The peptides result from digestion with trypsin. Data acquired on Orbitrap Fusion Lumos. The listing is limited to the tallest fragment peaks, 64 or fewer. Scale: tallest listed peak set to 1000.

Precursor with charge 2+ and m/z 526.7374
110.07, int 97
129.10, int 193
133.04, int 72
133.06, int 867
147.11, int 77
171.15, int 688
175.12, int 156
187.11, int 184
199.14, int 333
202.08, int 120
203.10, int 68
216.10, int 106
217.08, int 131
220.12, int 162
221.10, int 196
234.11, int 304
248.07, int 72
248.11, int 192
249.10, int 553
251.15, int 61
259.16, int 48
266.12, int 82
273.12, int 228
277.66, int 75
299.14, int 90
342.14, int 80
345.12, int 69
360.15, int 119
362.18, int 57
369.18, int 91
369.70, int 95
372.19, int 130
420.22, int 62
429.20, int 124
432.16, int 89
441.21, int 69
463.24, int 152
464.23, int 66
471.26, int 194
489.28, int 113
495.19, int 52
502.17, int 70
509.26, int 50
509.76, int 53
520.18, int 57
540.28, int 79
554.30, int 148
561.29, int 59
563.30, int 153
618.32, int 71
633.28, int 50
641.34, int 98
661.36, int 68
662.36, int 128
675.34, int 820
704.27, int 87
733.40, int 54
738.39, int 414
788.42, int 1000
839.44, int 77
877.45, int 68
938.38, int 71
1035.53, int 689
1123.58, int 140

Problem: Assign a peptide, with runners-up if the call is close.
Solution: VVSNASC(cam)TTN 99%

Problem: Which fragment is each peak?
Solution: imm(C(cam)) at 133.04, y1 at 133.06, a2 at 171.15, b2 at 199.14, y2-H2O at 216.10, y2-NH3 at 217.08, y2 at 234.11, SNA internal at 273.12, SNAS internal at 360.15, VSNA internal at 372.19, b5 at 471.26, y4 at 495.19, b6-H2O at 540.28

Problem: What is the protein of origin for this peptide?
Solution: Glyceraldehyde-3-phosphate dehydrogenase (g.5344, A0A1B6ERY9, Cuerna arida), residues 143 to 152 (other genes whose proteins hold it: 2).

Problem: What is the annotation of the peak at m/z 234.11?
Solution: The m/z 234.11 peak is y2, meaning the last 2 residues (TN), charge 1+.

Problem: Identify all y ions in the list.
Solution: y1, y2 and y4.

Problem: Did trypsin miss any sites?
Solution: Zero missed sites.